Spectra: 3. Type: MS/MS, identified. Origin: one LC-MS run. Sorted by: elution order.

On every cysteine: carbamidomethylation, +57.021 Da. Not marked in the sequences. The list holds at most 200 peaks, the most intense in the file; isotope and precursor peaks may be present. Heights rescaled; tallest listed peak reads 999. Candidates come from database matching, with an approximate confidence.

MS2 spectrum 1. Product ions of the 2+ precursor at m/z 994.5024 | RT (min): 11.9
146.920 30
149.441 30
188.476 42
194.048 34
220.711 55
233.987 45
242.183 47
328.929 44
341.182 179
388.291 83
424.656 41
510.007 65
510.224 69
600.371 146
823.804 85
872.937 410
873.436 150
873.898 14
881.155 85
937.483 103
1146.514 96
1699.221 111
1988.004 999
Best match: DKPSSTHHQQNQPDKLK 0.90
Modifications: none
Share of listed intensity explained: 36%
Order taken from the database: D1-K2, S4-Q10, N11-Q12, P13-D14, K15-K17
Fragment assignments: 341.182 b3; 388.291 y3; 600.371 y5; 872.937 y15^2; 873.436 y15^2 iso1; 1146.514 b10

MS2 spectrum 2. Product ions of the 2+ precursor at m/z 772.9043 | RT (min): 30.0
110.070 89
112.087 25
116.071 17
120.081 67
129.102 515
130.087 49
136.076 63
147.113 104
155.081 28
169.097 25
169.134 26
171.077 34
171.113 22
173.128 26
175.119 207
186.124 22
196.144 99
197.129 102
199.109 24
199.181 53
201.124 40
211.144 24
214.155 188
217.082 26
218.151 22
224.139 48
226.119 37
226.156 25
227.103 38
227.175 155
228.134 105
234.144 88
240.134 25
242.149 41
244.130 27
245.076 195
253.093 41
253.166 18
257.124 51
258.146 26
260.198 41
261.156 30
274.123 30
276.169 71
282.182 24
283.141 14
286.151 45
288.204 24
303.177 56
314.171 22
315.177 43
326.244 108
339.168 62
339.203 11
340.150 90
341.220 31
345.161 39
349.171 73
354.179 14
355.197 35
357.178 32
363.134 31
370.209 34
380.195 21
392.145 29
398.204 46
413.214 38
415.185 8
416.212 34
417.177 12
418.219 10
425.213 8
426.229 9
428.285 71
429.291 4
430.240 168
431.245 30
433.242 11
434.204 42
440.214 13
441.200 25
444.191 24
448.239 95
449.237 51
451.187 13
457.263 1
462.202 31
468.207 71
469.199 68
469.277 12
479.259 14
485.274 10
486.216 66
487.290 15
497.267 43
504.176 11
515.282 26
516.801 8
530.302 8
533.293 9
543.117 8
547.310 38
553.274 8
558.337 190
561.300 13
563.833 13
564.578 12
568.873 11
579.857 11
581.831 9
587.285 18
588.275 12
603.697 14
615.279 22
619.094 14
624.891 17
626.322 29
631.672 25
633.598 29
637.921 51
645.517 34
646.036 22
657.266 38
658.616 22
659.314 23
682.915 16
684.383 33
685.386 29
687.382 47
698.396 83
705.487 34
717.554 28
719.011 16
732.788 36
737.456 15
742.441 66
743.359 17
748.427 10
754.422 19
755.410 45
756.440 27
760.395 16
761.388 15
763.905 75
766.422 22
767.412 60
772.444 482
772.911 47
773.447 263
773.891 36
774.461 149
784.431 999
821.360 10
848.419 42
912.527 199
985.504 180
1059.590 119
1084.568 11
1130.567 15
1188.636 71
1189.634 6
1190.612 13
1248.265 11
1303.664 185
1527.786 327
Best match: QIDEFKPEKPASR 0.99
Modifications: none
Share of listed intensity explained: 40%
From protein: Putative dynactin subunit (A0A3Q0KGS9)
Order taken from the database: Q1-I2, P10-S12
Fragment assignments: 112.087 imm. R-17; 120.081 imm. F; 169.097 int PA; 175.119 y1; 199.109 int PE-28; 214.155 a2; 217.082 int DE-28; 224.139 b2-18; 226.156 int KP; 227.103 int PE; 240.134 int EK-18; 242.149 b2; 245.076 int DE; 258.146 int EK; 276.169 int FK; 315.177 y3-18; 339.168 b3-18; 340.150 b3-17; 355.197 int KPE; 357.178 b3; 392.145 int DEF; 413.214 y4-17; 430.240 y4; 431.245 y4 iso1; 468.207 b4-18; 486.216 b4; 530.302 y9^2; 558.337 y5; 615.279 b5-18; 687.382 y6; 761.388 b6; 763.905 prec-18^2; 766.422 y7-18; 767.412 y7-17; 772.911 prec^2; 784.431 y7; 912.527 y8; 1059.590 y9; 1188.636 y10; 1189.634 y10 iso1; 1303.664 y11

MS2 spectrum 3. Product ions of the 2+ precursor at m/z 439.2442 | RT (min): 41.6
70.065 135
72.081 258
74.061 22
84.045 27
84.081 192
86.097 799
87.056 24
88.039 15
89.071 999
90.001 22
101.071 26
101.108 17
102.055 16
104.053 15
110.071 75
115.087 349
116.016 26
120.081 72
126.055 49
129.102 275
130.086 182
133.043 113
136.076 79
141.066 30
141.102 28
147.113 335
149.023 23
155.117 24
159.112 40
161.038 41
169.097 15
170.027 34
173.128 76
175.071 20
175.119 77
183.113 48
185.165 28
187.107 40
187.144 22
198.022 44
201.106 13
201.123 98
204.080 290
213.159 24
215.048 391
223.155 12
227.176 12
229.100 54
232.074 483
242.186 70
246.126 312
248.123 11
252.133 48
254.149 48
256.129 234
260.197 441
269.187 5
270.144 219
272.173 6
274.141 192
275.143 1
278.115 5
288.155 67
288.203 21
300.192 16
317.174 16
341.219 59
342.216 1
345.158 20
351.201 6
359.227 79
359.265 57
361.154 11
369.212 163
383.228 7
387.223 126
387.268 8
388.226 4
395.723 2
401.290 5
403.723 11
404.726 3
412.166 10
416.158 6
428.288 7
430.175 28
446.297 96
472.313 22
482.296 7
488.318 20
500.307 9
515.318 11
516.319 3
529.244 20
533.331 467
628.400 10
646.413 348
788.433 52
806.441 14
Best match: ACISSVLK 0.99
Modifications: only the fixed ones
Share of listed intensity explained: 61%
From protein: Elongation factor 1-gamma, putative (G4LXB1)
Order taken from the database: none
Fragment assignments: 72.081 imm. V; 84.081 imm. K-17; 86.097 imm. L/I; 101.108 imm. K; 129.102 y1-18; 130.086 y1-17; 133.043 imm. C(cam); 147.113 y1; 159.112 int SV-28; 169.097 int SV-18; 173.128 int IS-28; 175.071 int SS; 183.113 int IS-18; 185.165 int VL-28; 187.107 int SV; 201.123 int IS; 204.080 a2; 213.159 int VL; 232.074 b2; 242.186 y2-18; 256.129 int SSV-18; 260.197 y2; 270.144 int ISS-18; 274.141 int SSV; 275.143 int SSV iso1; 288.155 int ISS; 300.192 int SVL; 345.158 b3; 359.265 y3; 361.154 int CIS; 387.223 int ISSV; 388.226 int ISSV iso1; 403.723 y7^2; 428.288 y4-18; 446.297 y4; 515.318 y5-18; 516.319 y5-18 iso1; 533.331 y5; 628.400 y6-18; 646.413 y6; 788.433 y7-18; 806.441 y7

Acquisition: In terms of species, the sample is from Schistosoma mansoni. Conditions of this sample: material: male posterior third (back end); time: adult, 45 days after mouse infection; sex: male. Proteolysis was carried out with trypsin.